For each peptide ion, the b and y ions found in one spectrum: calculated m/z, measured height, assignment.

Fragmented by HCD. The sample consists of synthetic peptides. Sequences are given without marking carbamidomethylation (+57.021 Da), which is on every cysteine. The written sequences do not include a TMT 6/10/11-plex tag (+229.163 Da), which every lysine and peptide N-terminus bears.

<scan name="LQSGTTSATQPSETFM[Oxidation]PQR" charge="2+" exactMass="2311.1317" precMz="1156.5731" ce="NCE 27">
<mz_values>175.119 343.254 400.230 471.313 547.266 558.345 615.366 694.334 716.414 795.382 817.462 904.494 924.424 975.531 985.450 1011.456 1076.578 1108.509 1204.637 1236.568 1337.615 1408.653 1495.685 1517.765 1596.732 1754.801</mz_values>
<intensity_values>29.0 82.0 57.0 73.0 12.0 39.0 19.0 9.0 34.0 33.0 35.0 27.0 6.0 38.0 6.0 5.0 32.0 100.0 98.0 14.0 14.0 7.0 8.0 9.0 7.0 5.0</intensity_values>
<ann>"y1+" "b1+" "y3+" "b2+" "y4+" "b3+" "b4+" "y5+" "b5+" "y6+" "b6+" "b7+" "y7+" "b8+" "y18++" "y8+" "b9+" "y9+" "b10+" "y10+" "y11+" "y12+" "y13+" "b13+" "y14+" "y16+"</ann>
</scan>

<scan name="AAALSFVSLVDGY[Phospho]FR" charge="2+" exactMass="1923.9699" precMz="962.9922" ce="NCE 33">
<mz_values>175.119 301.207 322.187 372.244 443.282 556.366 565.217 622.238 643.398 737.265 790.466 836.334 889.534 949.418 976.567 1036.450 1089.651 1135.518 1188.719 1282.587 1303.746 1369.619 1482.703 1553.740 1603.797 1624.777 1750.865</mz_values>
<intensity_values>18.0 30.0 5.0 29.0 45.0 39.0 1.0 100.0 23.0 15.0 20.0 8.0 30.0 6.0 14.0 19.0 7.0 9.0 7.0 10.0 26.0 18.0 9.0 7.0 1.0 7.0 4.0</intensity_values>
<ann>"y1+" "b1+" "y2+" "b2+" "b3+" "b4+" "y3+" "y4+" "b5+" "y5+" "b6+" "y6+" "b7+" "y7+" "b8+" "y8+" "b9+" "y9+" "b10+" "y10+" "b11+" "y11+" "y12+" "y13+" "b13+" "y14+" "b14+"</ann>
</scan>

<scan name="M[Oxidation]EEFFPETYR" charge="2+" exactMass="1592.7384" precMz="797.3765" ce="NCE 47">
<mz_values>175.119 338.182 377.206 439.230 506.248 568.273 635.291 665.325 782.359 812.394 929.428 959.462 1088.505 1217.547</mz_values>
<intensity_values>100.0 26.0 5.0 40.0 4.0 3.0 11.0 24.0 6.0 7.0 2.0 9.0 6.0 4.0</intensity_values>
<ann>"y1+" "y2+" "b1+" "y3+" "b2+" "y4+" "b3+" "y5+" "b4+" "y6+" "b5+" "y7+" "y8+" "y9+"</ann>
</scan>

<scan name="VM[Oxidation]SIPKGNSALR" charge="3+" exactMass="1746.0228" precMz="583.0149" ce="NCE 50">
<mz_values>175.119 288.203 329.239 359.240 446.272 476.274 487.801 536.327 560.315 563.306 592.869 617.337 636.385 676.390 974.594 1071.647 1271.763</mz_values>
<intensity_values>100.0 7.0 48.0 14.0 10.0 10.0 2.0 27.0 6.0 9.0 15.0 20.0 4.0 3.0 3.0 23.0 2.0</intensity_values>
<ann>"y1+" "y2+" "b1+" "y3+" "y4+" "b2+" "y7++" "y8++" "y5+" "b3+" "y9++" "y6+" "y10++" "b4+" "y7+" "y8+" "y10+"</ann>
</scan>

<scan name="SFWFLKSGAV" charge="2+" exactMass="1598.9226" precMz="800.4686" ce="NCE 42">
<mz_values>317.202 464.271 634.384 650.350 677.900 690.435 706.411 797.418 803.519 910.502 950.587 1136.667 1283.735</mz_values>
<intensity_values>100.0 97.0 11.0 89.0 8.0 34.0 10.0 71.0 26.0 28.0 22.0 8.0 4.0</intensity_values>
<ann>"b1+" "b2+" "b6++" "b3+" "b7++" "y5+" "b8++" "b4+" "y6+" "b5+" "y7+" "y8+" "y9+"</ann>
</scan>

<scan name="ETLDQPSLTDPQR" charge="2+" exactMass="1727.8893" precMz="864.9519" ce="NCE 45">
<mz_values>175.119 303.178 359.213 400.230 460.260 515.257 573.345 688.371 816.430 913.474</mz_values>
<intensity_values>58.0 5.0 32.0 100.0 23.0 1.0 9.0 40.0 9.0 2.0</intensity_values>
<ann>"y1+" "y2+" "b1+" "y3+" "b2+" "y4+" "b3+" "b4+" "b5+" "y8+"</ann>
</scan>

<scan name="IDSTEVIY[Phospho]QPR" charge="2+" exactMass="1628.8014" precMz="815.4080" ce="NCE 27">
<mz_values>175.119 272.172 343.254 400.230 458.281 545.313 643.260 646.361 756.344 855.412 874.472 984.455 987.556 1085.503 1172.535 1230.586 1287.562 1358.644 1455.697</mz_values>
<intensity_values>10.0 24.0 38.0 10.0 100.0 11.0 17.0 9.0 15.0 27.0 22.0 8.0 16.0 6.0 48.0 8.0 23.0 15.0 3.0</intensity_values>
<ann>"y1+" "y2+" "b1+" "y3+" "b2+" "b3+" "y4+" "b4+" "y5+" "y6+" "b6+" "y7+" "b7+" "y8+" "y9+" "b8+" "y10+" "b9+" "b10+"</ann>
</scan>

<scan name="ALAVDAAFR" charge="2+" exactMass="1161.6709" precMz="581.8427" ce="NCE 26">
<mz_values>175.119 301.207 322.187 393.224 414.291 464.262 485.328 579.289 584.397 678.357 699.424 749.394 770.461 841.498 862.478 988.567</mz_values>
<intensity_values>21.0 15.0 1.0 1.0 10.0 100.0 9.0 3.0 6.0 5.0 90.0 12.0 11.0 25.0 14.0 11.0</intensity_values>
<ann>"y1+" "b1+" "y2+" "y3+" "b2+" "y4+" "b3+" "y5+" "b4+" "y6+" "b5+" "y7+" "b6+" "b7+" "y8+" "b8+"</ann>
</scan>

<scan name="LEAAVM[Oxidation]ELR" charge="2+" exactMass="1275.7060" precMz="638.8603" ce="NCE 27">
<mz_values>175.119 288.203 343.254 417.246 472.297 543.334 614.371 663.349 713.440 734.387 805.424 860.475 934.466 989.518 1102.602</mz_values>
<intensity_values>28.0 100.0 24.0 2.0 20.0 7.0 10.0 2.0 14.0 2.0 7.0 4.0 5.0 19.0 4.0</intensity_values>
<ann>"y1+" "y2+" "b1+" "y3+" "b2+" "b3+" "b4+" "y5+" "b5+" "y6+" "y7+" "b6+" "y8+" "b7+" "b8+"</ann>
</scan>

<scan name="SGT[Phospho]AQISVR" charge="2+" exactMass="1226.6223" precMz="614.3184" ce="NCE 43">
<mz_values>175.119 274.187 317.202 361.219 374.224 474.303 555.238 602.362 626.275 673.399 754.333</mz_values>
<intensity_values>100.0 14.0 21.0 20.0 14.0 14.0 1.0 9.0 2.0 24.0 8.0</intensity_values>
<ann>"y1+" "y2+" "b1+" "y3+" "b2+" "y4+" "b3+" "y5+" "b4+" "y6+" "b5+"</ann>
</scan>

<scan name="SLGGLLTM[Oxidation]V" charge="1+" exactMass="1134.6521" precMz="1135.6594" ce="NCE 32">
<mz_values>265.122 317.202 366.169 430.286 487.308 544.329 657.413 770.497 871.545 1018.580</mz_values>
<intensity_values>4.0 23.0 6.0 29.0 18.0 38.0 100.0 92.0 59.0 13.0</intensity_values>
<ann>"y2+" "b1+" "y3+" "b2+" "b3+" "b4+" "b5+" "b6+" "b7+" "b8+"</ann>
</scan>

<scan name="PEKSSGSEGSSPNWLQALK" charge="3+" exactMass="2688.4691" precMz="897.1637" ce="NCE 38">
<mz_values>376.276 450.781 456.266 489.360 494.297 522.808 560.397 566.324 599.861 630.845 659.356 688.456 702.872 746.388 801.540 813.523 851.936 944.976 987.588 1001.518 1065.547 1101.662 1198.715 1260.684 1491.769</mz_values>
<intensity_values>100.0 5.0 11.0 69.0 6.0 6.0 93.0 10.0 6.0 26.0 21.0 90.0 47.0 67.0 69.0 7.0 92.0 29.0 14.0 12.0 8.0 7.0 12.0 5.0 9.0</intensity_values>
<ann>"y1+" "b4++" "b2+" "y2+" "b5++" "b6++" "y3+" "b7++" "y8++" "b8++" "b9++" "y4+" "b10++" "b11++" "y5+" "b3+" "b13++" "b14++" "b5+" "b15++" "b16++" "y7+" "y8+" "b8+" "b11+"</ann>
</scan>

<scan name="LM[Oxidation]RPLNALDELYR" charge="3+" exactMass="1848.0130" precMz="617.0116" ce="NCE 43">
<mz_values>175.119 323.699 338.182 343.254 451.266 490.290 521.307 580.309 602.322 635.363 680.373 695.336 699.884 808.420 879.457 993.500 1106.584 1203.637</mz_values>
<intensity_values>100.0 1.3 14.1 34.6 34.6 3.8 5.1 76.9 2.6 10.3 9.0 34.6 6.4 19.2 12.8 16.7 5.1 20.5</intensity_values>
<ann>"y1+" "b3++" "y2+" "b1+" "y3+" "b2+" "b7++" "y4+" "y10++" "b9++" "y11++" "y5+" "b10++" "y6+" "y7+" "y8+" "y9+" "y10+"</ann>
</scan>